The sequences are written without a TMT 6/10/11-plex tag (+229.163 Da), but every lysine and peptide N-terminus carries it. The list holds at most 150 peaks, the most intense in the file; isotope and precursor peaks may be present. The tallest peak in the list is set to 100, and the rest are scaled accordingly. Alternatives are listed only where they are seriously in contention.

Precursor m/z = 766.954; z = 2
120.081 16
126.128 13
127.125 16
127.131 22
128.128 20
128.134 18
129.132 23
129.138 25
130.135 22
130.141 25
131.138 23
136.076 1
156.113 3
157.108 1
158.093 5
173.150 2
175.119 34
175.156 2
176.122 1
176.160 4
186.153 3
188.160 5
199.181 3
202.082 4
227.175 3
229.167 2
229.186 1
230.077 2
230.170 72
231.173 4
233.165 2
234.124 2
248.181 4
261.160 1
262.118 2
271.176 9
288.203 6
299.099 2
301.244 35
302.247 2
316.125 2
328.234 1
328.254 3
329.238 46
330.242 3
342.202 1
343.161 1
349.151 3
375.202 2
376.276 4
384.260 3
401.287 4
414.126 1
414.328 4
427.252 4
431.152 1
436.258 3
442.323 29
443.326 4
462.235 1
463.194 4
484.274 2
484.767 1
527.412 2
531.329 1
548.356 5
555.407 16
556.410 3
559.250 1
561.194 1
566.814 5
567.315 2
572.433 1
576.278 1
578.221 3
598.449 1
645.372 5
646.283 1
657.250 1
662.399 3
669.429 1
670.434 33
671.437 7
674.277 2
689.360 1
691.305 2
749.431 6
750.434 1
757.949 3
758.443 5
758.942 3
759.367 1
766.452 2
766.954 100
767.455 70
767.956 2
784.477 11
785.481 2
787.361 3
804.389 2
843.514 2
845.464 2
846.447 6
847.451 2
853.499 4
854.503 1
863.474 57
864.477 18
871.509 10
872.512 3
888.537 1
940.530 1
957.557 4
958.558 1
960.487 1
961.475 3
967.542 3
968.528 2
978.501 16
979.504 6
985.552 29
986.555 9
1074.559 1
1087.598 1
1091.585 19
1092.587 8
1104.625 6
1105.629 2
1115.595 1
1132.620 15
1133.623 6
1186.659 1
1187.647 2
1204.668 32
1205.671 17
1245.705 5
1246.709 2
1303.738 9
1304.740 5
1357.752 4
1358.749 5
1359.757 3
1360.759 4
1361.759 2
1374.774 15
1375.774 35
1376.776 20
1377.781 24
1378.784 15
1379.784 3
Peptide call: VLLDNSNFILR
Estimated confidence: 99%
Runners-up: -
Modifications: only the fixed ones | Calculated mass: 1531.8925 Da | Explained intensity: 83% | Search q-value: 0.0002 | Observed mass: 1531.893 Da
Fragment assignments:
120.081 → imm. F
126.128 → tag reporter
127.125 → tag reporter
127.131 → tag reporter
128.128 → tag reporter
128.134 → tag reporter
129.132 → tag reporter
129.138 → tag reporter
130.135 → tag reporter
130.141 → tag reporter
131.138 → tag reporter
157.108 → y1-H2O
158.093 → y1-NH3
175.119 → y1
176.122 → y1 M+1
199.181 → internal LL-CO
202.082 → internal NS
227.175 → internal LL
230.077 → internal DN
230.170 → cleaved tag
231.173 → cleaved tag M+1
233.165 → internal FI-CO
234.124 → internal NF-CO
261.160 → internal FI
262.118 → internal NF
271.176 → y2-NH3
288.203 → y2
301.244 → a1
302.247 → a1 M+1
316.125 → internal NSN
329.238 → b1
330.242 → b1 M+1
342.202 → internal LLD
343.161 → internal LDN
349.151 → internal SNF
375.202 → internal NFI
384.260 → y3-NH3
401.287 → y3
414.328 → a2
431.152 → internal DNSN
442.323 → b2
443.326 → b2 M+1
462.235 → internal SNFI
463.194 → internal NSNF
527.412 → a3
531.329 → y4-NH3
548.356 → y4
555.407 → b3
556.410 → b3 M+1
645.372 → y5-NH3
662.399 → y5
670.434 → b4
671.437 → b4 M+1
749.431 → y6
750.434 → y6 M+1
757.949 → p-H2O(2+)
758.443 → p-NH3(2+)
758.942 → p-NH3(2+) M+1
766.954 → p(2+)
767.455 → p(2+) M+1
767.956 → p(2+) M+2
784.477 → b5
785.481 → b5 M+1
843.514 → a6
845.464 → y7-H2O
846.447 → y7-NH3
847.451 → y7-NH3 M+1
853.499 → b6-H2O
854.503 → b6-H2O M+1
863.474 → y7
864.477 → y7 M+1
871.509 → b6
872.512 → b6 M+1
957.557 → a7
958.558 → a7 M+1
960.487 → y8-H2O
961.475 → y8-NH3
967.542 → b7-H2O
968.528 → b7-NH3
978.501 → y8
979.504 → y8 M+1
985.552 → b7
986.555 → b7 M+1
1074.559 → y9-NH3
1091.585 → y9
1092.587 → y9 M+1
1104.625 → a8
1105.629 → a8 M+1
1115.595 → b8-NH3
1132.620 → b8
1133.623 → b8 M+1
1186.659 → y10-H2O
1187.647 → y10-NH3
1204.668 → y10
1205.671 → y10 M+1
1245.705 → b9
1246.709 → b9 M+1

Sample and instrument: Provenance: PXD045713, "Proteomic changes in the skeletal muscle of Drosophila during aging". Organism of origin: Drosophila melanogaster. Sample conditions: run type: fraction series; strain: w1118; material: thorax (skeletal muscle), male; mixed conditions: age 1 week and 8 weeks; fraction: 11. The enzyme used for digestion was trypsin. Mass spectrometer Orbitrap Fusion, fragmentation HCD.